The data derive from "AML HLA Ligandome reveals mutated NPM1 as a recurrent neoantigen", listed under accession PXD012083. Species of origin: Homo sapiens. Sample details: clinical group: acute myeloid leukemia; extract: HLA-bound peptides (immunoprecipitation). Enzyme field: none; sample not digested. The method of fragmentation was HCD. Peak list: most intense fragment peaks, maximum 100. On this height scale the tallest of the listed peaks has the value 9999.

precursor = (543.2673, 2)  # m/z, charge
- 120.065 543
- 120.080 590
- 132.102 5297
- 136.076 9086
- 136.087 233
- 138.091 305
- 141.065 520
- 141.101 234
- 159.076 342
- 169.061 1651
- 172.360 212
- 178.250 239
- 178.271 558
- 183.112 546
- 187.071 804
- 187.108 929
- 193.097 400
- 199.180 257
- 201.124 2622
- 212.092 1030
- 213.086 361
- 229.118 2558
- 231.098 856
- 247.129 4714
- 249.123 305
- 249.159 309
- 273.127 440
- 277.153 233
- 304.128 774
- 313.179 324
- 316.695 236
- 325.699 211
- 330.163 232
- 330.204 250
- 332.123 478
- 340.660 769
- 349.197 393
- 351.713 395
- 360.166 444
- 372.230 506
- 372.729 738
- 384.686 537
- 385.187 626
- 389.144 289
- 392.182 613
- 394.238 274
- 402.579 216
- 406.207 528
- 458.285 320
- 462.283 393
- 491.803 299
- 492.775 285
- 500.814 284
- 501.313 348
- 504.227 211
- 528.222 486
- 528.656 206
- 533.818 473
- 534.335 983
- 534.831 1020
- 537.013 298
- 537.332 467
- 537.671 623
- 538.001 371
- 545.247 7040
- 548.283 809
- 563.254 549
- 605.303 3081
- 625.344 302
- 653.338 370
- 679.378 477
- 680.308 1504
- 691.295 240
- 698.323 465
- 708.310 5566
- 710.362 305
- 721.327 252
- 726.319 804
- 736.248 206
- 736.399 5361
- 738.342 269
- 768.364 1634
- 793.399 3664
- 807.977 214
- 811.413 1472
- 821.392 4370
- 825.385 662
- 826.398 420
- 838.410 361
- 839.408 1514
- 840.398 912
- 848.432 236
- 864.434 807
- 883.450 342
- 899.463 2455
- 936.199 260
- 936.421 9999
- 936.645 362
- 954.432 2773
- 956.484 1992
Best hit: EGYGRYLDL
P(correct): 99%
Also possible: none
Mods: none; Monoisotopic mass: 1084.5189 Da; Backbone bonds with an ion: 8 of 8; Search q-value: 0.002; Taxon: Homo sapiens; Stretches of unproven order: none
Peak assignments: b8-H2O 936.42; imm Y 136.08; b5-H2O 545.25; b6-H2O 708.31; y6 736.40; y1 132.10; y2 247.13; b7-H2O 821.39; b8 954.43; y2-H2O 229.12; y7 899.46; y8 956.48; b2-H2O 169.06; b7 839.41; a7 811.41; internal RYLD 548.28; b6 726.32; b2 187.07; internal YLD 392.18; b5 563.25; b3-H2O 332.12; y5 679.38; a6 698.32; b5-H2O^2+ 273.13; a2 159.08; internal YL-CO 249.16; b4-H2O 389.14; internal YL 277.15